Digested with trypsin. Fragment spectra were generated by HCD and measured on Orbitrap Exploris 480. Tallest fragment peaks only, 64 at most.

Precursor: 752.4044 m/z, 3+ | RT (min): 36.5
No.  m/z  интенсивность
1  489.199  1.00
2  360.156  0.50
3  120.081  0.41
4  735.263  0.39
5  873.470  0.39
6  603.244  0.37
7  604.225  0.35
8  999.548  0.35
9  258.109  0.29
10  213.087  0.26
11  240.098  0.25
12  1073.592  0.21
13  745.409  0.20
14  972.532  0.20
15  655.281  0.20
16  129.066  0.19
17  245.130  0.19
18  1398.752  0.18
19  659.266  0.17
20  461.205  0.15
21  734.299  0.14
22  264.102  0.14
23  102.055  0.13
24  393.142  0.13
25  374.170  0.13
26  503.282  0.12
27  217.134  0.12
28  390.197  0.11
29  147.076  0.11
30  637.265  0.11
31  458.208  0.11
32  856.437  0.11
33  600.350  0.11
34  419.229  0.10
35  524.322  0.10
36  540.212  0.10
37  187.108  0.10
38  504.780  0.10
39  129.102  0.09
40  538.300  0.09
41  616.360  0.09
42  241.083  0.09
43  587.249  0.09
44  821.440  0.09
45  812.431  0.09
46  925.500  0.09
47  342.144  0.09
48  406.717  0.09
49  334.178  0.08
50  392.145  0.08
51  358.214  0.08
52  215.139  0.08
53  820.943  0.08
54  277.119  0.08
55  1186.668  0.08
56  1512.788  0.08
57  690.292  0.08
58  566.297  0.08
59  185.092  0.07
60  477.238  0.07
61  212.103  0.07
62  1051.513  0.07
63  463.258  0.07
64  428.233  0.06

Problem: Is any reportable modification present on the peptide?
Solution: No modification to report.

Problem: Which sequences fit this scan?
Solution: EQPFIKNPDITVQELLNEK [99%]

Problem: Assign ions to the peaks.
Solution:
- a1, 102.055
- immonium F, 120.081
- y1-H2O, 129.102
- b2-H2O, 240.098
- b2-NH3, 241.083
- b2, 258.109
- internal PFI, 358.214
- y3, 390.197
- y7-H2O++, 428.233
- y4, 503.282
- internal PFIKN, 600.350
- y5, 616.360
- y6, 745.409
- y14-NH3++, 812.431
- y14++, 820.943
- y14++ iso1, 821.440
- y7-NH3, 856.437
- y7, 873.470
- y8, 972.532
- y17++, 999.548
- b9-H2O, 1051.513
- y9, 1073.592
- y10, 1186.668
- y12, 1398.752
- y13, 1512.788

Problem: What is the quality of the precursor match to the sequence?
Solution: Theoretical m/z = 752.4021, thus error = +3.0 ppm.

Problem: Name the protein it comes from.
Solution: Elongation factor Ts (tsf, A0A1M6B2X9, Desulfofundulus thermosubterraneus), residues 160 to 178.

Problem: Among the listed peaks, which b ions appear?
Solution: b2.